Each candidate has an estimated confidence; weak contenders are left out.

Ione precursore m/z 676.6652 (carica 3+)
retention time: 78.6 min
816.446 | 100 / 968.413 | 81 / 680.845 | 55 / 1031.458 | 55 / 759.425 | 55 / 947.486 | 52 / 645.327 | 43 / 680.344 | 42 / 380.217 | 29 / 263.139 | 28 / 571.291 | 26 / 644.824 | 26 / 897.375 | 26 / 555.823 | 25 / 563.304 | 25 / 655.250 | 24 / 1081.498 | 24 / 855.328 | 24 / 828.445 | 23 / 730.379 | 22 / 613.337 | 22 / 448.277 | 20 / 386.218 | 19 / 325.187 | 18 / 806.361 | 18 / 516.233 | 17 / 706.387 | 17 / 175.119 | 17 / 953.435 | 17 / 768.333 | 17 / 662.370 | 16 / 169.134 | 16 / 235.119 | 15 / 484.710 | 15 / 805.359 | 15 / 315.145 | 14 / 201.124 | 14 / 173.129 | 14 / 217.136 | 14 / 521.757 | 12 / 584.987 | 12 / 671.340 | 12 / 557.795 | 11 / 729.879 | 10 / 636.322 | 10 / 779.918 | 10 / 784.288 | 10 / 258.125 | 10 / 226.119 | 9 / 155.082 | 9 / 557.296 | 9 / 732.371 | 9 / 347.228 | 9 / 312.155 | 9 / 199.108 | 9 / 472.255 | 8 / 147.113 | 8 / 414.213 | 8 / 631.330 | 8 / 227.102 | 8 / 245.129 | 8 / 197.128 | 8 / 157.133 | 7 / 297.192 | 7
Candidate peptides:
- IC(cam)HDELEALMGPVDTSLK | 0.99
PTMs: carbamidomethylation on C2
Molecular formula: C86H142N22O30S2
Theoretical neutral mass: 2026.9704 Da
Precursor mass error: +1.7 ppm
Explained intensity: 40%
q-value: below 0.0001
Residues whose order the peaks leave open: I1-E5, S16-L17
Matched peaks: 147.113 y1, 347.228 y3, 448.277 y4, 563.304 y5, 662.370 y6, 759.425 y7, 380.217 y7++, 816.446 y8, 947.486 y9, 655.250 b5, 768.333 b6, 897.375 b7, 968.413 b8, 484.710 b8++, 1081.498 b9, 557.296 y11-H2O++, 557.795 y11-NH3++, 312.155 int(PVD)

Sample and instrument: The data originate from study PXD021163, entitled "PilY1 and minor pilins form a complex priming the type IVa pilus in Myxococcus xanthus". The sample was taken from Myxococcus xanthus DK 1622. Sample details: strain: DK1622 derivative. For digestion, trypsin was used. Instrument = Q Exactive.